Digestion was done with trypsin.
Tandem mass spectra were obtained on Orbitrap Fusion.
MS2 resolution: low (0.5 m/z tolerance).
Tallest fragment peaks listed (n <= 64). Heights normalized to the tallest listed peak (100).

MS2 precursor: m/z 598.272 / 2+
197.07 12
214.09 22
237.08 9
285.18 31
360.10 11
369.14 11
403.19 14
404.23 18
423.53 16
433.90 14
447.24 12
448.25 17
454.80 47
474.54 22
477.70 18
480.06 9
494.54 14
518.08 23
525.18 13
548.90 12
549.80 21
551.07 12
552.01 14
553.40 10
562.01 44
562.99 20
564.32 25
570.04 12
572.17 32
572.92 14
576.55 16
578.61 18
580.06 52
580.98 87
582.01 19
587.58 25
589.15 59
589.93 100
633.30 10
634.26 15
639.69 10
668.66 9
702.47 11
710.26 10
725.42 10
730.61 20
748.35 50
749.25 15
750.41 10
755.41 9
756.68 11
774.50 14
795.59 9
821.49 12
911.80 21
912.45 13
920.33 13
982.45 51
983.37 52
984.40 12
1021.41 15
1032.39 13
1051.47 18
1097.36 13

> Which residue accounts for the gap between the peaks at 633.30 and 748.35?
The gap equals 115.05 and corresponds to aspartate (D), which has a residue mass of 115.03.

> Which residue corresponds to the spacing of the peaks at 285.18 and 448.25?
The step is 163.07; tyrosine (Y) has residue mass 163.06 and matches it.

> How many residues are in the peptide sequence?
The peptide is 10 residues long.

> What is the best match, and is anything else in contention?
VNAYDADWNK 99%

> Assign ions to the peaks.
{"197.07": "b2-17", "214.09": "b2", "285.18": "b3", "447.24": "y3", "448.25": "b4", "548.90": "y9^2+", "589.15": "parent-18^2+", "633.30": "y5", "634.26": "b6", "748.35": "y6", "982.45": "y8", "1021.41": "a9", "1032.39": "b9-17"}

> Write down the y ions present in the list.
y3, y5, y6, y8 and y9.